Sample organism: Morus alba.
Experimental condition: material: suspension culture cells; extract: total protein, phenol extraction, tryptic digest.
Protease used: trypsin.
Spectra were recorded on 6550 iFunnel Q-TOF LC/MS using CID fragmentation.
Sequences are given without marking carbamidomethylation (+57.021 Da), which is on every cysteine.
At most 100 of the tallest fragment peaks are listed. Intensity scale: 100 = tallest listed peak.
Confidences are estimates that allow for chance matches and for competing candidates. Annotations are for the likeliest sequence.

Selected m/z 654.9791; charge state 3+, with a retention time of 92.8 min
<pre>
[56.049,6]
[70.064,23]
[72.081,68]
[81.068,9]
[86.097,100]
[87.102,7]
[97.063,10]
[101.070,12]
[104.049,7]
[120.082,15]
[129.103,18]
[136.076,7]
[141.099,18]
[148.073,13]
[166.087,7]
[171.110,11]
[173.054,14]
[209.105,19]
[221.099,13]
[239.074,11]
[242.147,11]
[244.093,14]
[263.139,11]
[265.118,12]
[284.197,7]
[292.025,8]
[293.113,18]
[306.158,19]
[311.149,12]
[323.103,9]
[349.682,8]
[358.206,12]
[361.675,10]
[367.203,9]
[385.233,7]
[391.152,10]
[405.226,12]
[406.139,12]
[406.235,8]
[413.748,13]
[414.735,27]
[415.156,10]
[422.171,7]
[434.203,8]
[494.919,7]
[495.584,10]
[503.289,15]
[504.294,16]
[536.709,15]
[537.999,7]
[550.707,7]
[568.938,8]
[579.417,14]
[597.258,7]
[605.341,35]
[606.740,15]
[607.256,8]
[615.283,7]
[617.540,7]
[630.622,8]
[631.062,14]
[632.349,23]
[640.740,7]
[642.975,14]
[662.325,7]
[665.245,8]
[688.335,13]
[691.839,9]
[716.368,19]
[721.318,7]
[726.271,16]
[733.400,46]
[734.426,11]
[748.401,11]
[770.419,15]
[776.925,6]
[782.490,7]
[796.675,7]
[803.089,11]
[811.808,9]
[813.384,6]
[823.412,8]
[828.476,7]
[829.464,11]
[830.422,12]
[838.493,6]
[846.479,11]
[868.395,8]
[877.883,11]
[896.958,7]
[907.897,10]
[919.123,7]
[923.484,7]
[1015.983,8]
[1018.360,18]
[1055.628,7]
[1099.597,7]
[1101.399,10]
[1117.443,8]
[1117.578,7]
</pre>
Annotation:
m/z 306.158: y2
m/z 405.226: y3
m/z 504.294: y4
m/z 605.341: y5
m/z 733.400: y6
m/z 367.203: y6^2
m/z 846.479: y7
m/z 293.113: b2
m/z 1117.443: b9
m/z 716.368: y6-NH3
m/z 828.476: y7-H2O
m/z 829.464: y7-NH3
m/z 414.735: y7-H2O^2
m/z 1099.597: y10-H2O
m/z 422.171: b3-H2O
m/z 265.118: a2
m/z 72.081: immonium V
m/z 86.097: immonium L/I
m/z 101.070: immonium Q
m/z 120.082: immonium F
m/z 136.076: immonium Y
Top candidate: EYFENYGDVLQTVVMR [secure, 99%]
Modified residues: none; Theoretical neutral mass: 1961.9193 Da; Explained intensity: 36%; Source protein: Uncharacterized RNA-binding protein (L484_003718, W9S372); Location: 24-39; Measured neutral mass: 1961.915 Da; Stretches of unproven order: E1-Y2, F3-V9, M15-R16